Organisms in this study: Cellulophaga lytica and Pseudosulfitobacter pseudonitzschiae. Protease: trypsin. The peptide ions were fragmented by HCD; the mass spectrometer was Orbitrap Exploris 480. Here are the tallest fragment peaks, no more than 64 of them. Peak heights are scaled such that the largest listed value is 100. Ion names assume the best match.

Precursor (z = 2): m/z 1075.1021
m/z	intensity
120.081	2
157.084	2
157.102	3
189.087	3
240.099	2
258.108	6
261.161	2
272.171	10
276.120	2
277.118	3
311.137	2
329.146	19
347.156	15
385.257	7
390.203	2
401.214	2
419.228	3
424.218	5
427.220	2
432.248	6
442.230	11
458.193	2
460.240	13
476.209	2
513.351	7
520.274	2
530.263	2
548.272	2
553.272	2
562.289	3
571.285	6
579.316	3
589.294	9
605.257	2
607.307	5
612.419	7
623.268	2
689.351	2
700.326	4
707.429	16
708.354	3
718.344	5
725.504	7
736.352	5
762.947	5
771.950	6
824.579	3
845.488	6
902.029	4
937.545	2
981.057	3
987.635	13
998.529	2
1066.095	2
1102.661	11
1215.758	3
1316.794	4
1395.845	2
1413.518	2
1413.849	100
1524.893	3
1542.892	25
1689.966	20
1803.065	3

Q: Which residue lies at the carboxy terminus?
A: R = arginine.

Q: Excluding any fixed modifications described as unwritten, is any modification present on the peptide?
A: None to report.

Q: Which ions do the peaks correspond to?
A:
120.081	immonium F
189.087	b2
258.108	b3-H2O
261.161	LF internal
272.171	y2
276.120	b3
277.118	FE internal
329.146	b4-H2O
347.156	b4
385.257	y3
390.203	LFE internal
419.228	SALF internal
427.220	PTLD internal
432.248	a5
442.230	b5-H2O
460.240	b5
513.351	y4
579.316	a6
589.294	b6-H2O
607.307	b6
612.419	y5
689.351	PTLDYV internal
707.429	y12++
708.354	a7
718.344	b7-H2O
725.504	y6
736.352	b7
762.947	y13-H2O++
771.950	y13++
824.579	y7
845.488	y14++
902.029	y15++
937.545	y16++
981.057	y17++
987.635	y8
1066.095	prec-H2O++
1102.661	y9
1215.758	y10
1316.794	y11
1395.845	y12-H2O
1413.849	y12
1524.893	y13-H2O
1542.892	y13
1689.966	y14

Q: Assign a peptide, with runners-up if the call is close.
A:
  STSALFEPTLDYVIVKIPR (near certain)

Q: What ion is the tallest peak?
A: The peak at m/z 1413.849 is the ion y12, which here means the last 12 residues (PTLDYVIVKIPR), charge 1+.

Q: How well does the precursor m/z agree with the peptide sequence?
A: Theory gives m/z 1075.0988; the error is then +3.1 ppm.

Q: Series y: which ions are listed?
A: y2, y3, y4, y5, y6, y7, y8, y9, y10, y11, y12, y13, y14, y15, y16 and y17.

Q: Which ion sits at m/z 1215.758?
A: At m/z 1215.758: y10, corresponding to the last 10 residues (LDYVIVKIPR), charge 1+.